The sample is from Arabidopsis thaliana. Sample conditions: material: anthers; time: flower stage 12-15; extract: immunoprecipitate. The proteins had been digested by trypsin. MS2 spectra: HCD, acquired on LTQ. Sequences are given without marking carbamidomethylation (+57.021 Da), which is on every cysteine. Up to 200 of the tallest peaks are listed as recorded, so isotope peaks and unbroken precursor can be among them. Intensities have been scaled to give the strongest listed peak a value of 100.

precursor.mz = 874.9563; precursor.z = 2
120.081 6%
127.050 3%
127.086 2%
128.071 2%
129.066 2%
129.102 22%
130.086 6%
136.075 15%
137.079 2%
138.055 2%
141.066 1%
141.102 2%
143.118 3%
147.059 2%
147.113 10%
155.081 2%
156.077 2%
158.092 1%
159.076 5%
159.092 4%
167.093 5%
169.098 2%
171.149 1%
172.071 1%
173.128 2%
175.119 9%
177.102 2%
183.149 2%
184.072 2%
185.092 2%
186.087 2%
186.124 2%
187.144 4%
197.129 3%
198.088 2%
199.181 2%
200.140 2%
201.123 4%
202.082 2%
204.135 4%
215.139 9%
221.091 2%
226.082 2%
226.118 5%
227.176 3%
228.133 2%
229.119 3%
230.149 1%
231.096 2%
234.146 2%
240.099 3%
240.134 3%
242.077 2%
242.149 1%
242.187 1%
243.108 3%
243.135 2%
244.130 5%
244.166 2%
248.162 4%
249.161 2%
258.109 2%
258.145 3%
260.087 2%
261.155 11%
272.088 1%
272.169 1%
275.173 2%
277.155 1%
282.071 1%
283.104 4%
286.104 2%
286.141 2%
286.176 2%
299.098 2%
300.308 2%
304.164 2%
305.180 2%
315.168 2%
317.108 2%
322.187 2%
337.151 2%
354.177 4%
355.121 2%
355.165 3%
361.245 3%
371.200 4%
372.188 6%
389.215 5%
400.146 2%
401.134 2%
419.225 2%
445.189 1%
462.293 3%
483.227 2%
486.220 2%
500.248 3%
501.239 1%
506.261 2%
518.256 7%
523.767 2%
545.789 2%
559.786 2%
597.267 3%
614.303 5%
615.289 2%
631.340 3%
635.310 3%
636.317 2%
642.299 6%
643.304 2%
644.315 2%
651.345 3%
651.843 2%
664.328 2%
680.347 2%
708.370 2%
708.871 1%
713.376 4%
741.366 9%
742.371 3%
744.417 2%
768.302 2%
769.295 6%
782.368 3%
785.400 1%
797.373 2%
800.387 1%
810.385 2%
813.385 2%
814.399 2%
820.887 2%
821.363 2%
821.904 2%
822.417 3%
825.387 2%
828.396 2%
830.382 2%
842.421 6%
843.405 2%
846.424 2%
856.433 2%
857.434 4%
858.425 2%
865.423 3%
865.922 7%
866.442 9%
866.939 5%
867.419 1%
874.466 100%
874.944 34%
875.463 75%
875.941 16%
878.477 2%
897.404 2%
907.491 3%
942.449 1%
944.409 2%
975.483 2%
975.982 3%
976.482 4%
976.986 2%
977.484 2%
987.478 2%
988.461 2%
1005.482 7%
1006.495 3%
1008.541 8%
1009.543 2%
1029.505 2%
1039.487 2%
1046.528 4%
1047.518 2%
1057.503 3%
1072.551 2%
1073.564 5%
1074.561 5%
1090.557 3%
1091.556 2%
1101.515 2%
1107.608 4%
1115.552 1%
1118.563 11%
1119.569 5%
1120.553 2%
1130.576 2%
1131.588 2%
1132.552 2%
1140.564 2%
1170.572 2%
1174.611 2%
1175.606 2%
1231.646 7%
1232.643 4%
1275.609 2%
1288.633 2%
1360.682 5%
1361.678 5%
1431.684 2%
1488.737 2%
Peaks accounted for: -
Candidates: none found